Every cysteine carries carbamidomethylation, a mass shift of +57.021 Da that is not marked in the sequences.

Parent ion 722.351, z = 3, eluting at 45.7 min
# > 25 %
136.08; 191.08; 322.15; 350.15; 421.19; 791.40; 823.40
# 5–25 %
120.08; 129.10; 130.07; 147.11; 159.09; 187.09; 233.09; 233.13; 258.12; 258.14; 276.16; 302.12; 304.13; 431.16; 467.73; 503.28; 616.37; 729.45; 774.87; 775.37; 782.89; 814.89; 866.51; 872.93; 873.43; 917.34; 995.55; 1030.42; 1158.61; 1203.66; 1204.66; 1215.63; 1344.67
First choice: YWAVPGM[+15.9949]EGYEHILGGLEK (near certain, 99%)
PTMs: oxidation on M7; Formula: C100H145N23O29S; Intensity explained: 81%; Precursor neutral mass: 2164.031 Da
Explained peaks: y(1) 147.11; y(2) 276.16; y(5) 503.28; y(6) 616.37; y(7) 729.45; y(8) 866.51; y(9) 995.55; y(10) 1158.61; y(11) 1215.63; y(12) 1344.67; y(14)^2 774.87; y(15)^2 823.40; y(16)^2 872.93; b(2) 350.15; b(3) 421.19; y(1)-H2O 129.10; y(2)-H2O 258.14; y(15)-CH4SO^2 791.40; y(15)-NH3^2 814.89; a(2) 322.15; internal WA 258.12; internal PGM[+15.9949] 302.12; internal PGM[+15.9949]E 431.16; imm. Y 136.08; imm. W 159.09; y(14)^2 13C 775.37; y(16)^2 13C 873.43

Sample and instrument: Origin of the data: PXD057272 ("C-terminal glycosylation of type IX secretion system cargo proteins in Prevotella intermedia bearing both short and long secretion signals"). Sample origin: Prevotella intermedia ATCC 25611 = DSM 20706. Proteolytic enzyme: trypsin. What were the spectra measured on? Orbitrap Fusion Lumos.